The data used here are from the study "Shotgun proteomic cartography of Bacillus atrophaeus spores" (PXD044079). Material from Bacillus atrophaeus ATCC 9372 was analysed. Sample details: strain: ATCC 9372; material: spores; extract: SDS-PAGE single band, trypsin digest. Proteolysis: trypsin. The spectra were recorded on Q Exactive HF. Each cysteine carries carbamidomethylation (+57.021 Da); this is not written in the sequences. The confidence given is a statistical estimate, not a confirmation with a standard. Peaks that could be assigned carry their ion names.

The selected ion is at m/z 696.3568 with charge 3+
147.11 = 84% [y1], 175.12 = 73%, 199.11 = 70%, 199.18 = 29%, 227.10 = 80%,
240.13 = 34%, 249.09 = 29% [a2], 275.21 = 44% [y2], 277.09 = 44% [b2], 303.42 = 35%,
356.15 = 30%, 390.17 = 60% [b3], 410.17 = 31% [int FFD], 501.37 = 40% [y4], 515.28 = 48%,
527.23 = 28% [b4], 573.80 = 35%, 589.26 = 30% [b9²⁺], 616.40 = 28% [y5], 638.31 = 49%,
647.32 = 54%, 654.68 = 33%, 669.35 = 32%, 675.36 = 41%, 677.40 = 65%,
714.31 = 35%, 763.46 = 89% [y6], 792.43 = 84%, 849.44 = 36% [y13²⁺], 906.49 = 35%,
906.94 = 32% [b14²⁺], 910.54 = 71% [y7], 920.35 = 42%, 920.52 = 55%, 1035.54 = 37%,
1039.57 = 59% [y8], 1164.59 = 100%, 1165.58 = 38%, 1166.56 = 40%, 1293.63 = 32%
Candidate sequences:
#1 M(ox)ELHTYEKEFFDLLKK [99%]
Formula: C97H147N21O28S; Share of listed intensity explained: 37%; Bond coverage: 10 of 15; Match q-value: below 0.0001; Species: Bacillus atrophaeus; Neutral mass: 2086.049 Da